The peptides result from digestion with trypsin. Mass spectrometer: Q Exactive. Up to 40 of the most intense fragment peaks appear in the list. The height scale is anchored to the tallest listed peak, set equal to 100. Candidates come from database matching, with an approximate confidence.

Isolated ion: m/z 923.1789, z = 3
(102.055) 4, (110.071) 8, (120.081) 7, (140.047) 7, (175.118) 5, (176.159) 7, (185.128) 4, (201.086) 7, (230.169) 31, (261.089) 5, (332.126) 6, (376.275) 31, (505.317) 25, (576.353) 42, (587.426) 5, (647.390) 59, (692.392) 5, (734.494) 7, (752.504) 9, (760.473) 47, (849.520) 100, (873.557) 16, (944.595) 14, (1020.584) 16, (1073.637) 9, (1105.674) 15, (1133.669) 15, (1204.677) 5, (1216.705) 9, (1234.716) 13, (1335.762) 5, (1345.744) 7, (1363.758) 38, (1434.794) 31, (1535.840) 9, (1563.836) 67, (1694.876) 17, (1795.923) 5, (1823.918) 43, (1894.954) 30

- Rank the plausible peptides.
  [TMT6plex]-K[TMT6plex]FDGNITEAEMEAILAAEK[TMT6plex] 0.99

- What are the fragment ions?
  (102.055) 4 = immonium E, (110.071) 8 = ?, (120.081) 7 = immonium F, (140.047) 7 = ?, (175.118) 5 = ?, (176.159) 7 = ?, (185.128) 4 = int. AI, (201.086) 7 = int. EA, (230.169) 31 = cleaved tag, (261.089) 5 = int. EM, (332.126) 6 = int. AEM, (376.275) 31 = y1+, (505.317) 25 = y2+, (576.353) 42 = y3+, (587.426) 5 = b1+, (647.390) 59 = y4+, (692.392) 5 = ?, (734.494) 7 = b2+, (752.504) 9 = ?, (760.473) 47 = y5+, (849.520) 100 = b3+, (873.557) 16 = y6+, (944.595) 14 = y7+, (1020.584) 16 = b5+, (1073.637) 9 = y8+, (1105.674) 15 = a6+, (1133.669) 15 = b6+, (1204.677) 5 = y9+, (1216.705) 9 = b7-H2O+, (1234.716) 13 = b7+, (1335.762) 5 = a8+, (1345.744) 7 = b8-H2O+, (1363.758) 38 = b8+, (1434.794) 31 = b9+, (1535.840) 9 = a10+, (1563.836) 67 = b10+, (1694.876) 17 = b11+, (1795.923) 5 = a12+, (1823.918) 43 = b12+, (1894.954) 30 = b13+

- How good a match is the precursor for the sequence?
  Referenced to the computed m/z of 923.1767, the error is +2.4 ppm.

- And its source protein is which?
  Integrin alpha-2 domain-containing protein (NEMVEDRAFT_v1g238305, A7RHH6), residues 1256 to 1274.

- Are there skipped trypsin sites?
  Missed sites: 1, after K1.